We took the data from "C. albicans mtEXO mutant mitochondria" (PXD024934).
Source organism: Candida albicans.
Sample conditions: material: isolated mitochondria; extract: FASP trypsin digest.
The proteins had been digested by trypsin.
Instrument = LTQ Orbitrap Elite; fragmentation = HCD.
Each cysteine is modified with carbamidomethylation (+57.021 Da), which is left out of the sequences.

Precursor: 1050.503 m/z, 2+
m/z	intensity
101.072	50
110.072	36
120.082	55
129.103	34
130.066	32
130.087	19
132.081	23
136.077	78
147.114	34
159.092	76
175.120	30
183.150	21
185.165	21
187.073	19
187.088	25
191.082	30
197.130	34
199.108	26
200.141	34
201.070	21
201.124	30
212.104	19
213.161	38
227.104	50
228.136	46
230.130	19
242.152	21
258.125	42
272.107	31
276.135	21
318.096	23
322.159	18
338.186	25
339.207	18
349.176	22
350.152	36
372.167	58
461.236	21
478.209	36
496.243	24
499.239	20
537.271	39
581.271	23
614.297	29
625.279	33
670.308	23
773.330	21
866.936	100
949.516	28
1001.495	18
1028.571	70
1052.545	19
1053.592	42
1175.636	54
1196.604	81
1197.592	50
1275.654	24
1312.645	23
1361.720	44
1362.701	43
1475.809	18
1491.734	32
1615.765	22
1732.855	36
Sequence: AWNISDDLGQIEYVFSDK
Match probability: 90%
Modifications: none
Theoretical neutral mass: 2098.9848 Da
Bond coverage: 6 of 17
Protein: Phospholipid-transporting ATPase (DNF1, A0A1D8PJN3)
Protein's organism: Candida albicans
Precursor neutral mass: 2098.991 Da
Annotated peaks: imm(Q) 101.07; imm(F) 120.08; y1-H2O 129.10; y1-NH3 130.09; imm(Y) 136.08; y1 147.11; imm(W) 159.09; a2 230.13; b2 258.13; internal-SDD 318.10; y3 349.18; b3 372.17; y4 496.24; y14 1615.77
Probable co-eluting peptide: YWQFISVFPGESIGEIVK (2+, m/z 1050.05): b2 350.15; b3 478.21; b4 625.28; y10 1028.57; y11 1175.64